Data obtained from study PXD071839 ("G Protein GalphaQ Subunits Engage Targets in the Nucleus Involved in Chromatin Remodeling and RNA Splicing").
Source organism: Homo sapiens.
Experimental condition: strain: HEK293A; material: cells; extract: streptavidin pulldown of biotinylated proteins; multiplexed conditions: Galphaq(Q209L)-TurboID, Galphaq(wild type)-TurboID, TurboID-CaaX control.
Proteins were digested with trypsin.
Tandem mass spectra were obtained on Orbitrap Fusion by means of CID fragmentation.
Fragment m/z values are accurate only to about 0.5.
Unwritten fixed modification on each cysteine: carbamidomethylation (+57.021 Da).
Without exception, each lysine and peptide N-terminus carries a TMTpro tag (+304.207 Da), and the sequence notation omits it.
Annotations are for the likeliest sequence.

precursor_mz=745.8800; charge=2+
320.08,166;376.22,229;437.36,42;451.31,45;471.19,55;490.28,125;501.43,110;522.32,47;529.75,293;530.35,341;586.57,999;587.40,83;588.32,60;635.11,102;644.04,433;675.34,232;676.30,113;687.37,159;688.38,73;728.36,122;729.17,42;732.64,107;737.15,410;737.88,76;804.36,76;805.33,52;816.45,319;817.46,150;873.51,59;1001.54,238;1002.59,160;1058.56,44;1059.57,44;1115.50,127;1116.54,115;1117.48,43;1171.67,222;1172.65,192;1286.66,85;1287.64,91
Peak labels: parent-H2O 2+ (737.15), b5 (816.45), b7 (1001.54), y6 (675.34), b1 (376.22), b9 (1171.67), b9 isotope (1172.65), y2 (320.08), b7 isotope (1002.59), b4 (687.37), b5 isotope (817.46), y10 (1115.50), y4 (490.28), y6 isotope (676.30), b10 (1286.66), y7 (804.36), b4 isotope (688.38), b3 (588.32), b6 (873.51), b8 (1058.56)
Candidate peptides:
1) APDVEGQGLDW	99%
Modified residues: only the fixed ones; Formula: C60[13C]7H100N14[15N]2O22; Calculated monoisotopic mass: 1489.7374 Da; Precursor error: +5.4 ppm; Intensity explained: 50%; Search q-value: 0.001; Source protein: Neuroblast differentiation-associated protein AHNAK (AHNAK, Q09666); Organism: Homo sapiens; Cleavage: one end was not made by the enzyme; Residues the ladder does not order: P2-D3